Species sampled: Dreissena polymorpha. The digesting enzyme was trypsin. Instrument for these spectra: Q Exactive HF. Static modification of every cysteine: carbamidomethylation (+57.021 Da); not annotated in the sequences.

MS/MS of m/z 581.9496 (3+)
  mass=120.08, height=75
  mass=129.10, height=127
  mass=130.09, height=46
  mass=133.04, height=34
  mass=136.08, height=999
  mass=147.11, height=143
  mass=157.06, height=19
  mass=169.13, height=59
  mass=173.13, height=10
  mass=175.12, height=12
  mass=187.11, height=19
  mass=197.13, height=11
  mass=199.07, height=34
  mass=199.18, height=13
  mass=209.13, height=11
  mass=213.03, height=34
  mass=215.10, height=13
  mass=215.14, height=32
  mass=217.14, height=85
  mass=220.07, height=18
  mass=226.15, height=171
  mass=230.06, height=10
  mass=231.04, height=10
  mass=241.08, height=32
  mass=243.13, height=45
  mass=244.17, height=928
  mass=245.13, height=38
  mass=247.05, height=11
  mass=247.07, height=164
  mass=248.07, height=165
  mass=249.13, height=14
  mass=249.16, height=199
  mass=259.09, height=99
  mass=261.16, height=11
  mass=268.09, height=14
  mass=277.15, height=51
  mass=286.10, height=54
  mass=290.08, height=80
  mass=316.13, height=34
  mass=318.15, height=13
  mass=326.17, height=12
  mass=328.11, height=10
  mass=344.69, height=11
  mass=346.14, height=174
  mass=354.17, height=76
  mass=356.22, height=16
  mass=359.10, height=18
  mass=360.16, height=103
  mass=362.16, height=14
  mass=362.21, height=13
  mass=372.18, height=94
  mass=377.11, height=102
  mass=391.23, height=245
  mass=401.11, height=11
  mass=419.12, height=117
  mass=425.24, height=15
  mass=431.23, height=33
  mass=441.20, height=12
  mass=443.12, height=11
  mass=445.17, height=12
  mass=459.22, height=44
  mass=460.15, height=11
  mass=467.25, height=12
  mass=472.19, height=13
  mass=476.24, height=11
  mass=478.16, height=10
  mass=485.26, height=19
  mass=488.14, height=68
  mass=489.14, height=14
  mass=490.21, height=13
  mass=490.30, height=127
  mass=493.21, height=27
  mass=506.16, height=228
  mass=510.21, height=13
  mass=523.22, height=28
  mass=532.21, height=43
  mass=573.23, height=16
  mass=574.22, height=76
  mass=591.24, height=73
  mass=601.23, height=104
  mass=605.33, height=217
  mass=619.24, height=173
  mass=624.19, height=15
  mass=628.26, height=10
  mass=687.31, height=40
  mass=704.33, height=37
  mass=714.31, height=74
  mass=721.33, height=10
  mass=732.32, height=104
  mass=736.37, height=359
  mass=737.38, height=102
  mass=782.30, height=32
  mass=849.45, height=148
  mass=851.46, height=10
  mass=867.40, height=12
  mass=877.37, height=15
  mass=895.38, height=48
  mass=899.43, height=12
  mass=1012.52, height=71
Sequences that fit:
#1 SCEELLYIMDVFPK, confident, 99%
Formula: C79H122N16O24S2
Cleavages seen: 12 of 13
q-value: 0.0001
Protein match: Uncharacterized protein (DPMN_026951, A0A9D4LUD5)
Observed mass: 1742.827 Da
Explained peaks:
120.08 immonium F
129.10 y1-18
130.09 y1-17
133.04 immonium C(cam)
136.08 immonium Y
147.11 y1
187.11 internal DV-28
215.10 internal DV
215.14 internal EL-28
217.14 internal IM-28
220.07 a2
226.15 y2-18
230.06 b2-18
241.08 internal EE-18
243.13 internal EL
244.17 y2
245.13 internal IM
247.07 internal MD
248.07 b2
249.16 internal LY-28
259.09 internal EE
277.15 internal LY
290.08 internal CE
346.14 internal MDV
354.17 internal EEL-18
356.22 internal ELL
359.10 b3-18
360.16 internal IMD
372.18 internal EEL
377.11 b3
391.23 y3
401.11 internal CEE-18
419.12 internal CEE
425.24 y7^2+
459.22 internal IMDV
478.16 a4
485.26 internal EELL
488.14 b4-18
490.30 y4
493.21 internal MDVF
506.16 b4
523.22 internal YIMD
532.21 internal CEEL
591.24 a5
601.23 b5-18
605.33 y5
619.24 b5
704.33 a6
714.31 b6-18
732.32 b6
736.37 y6
849.45 y7
867.40 a7
877.37 b7-18
895.38 b7
1012.52 y8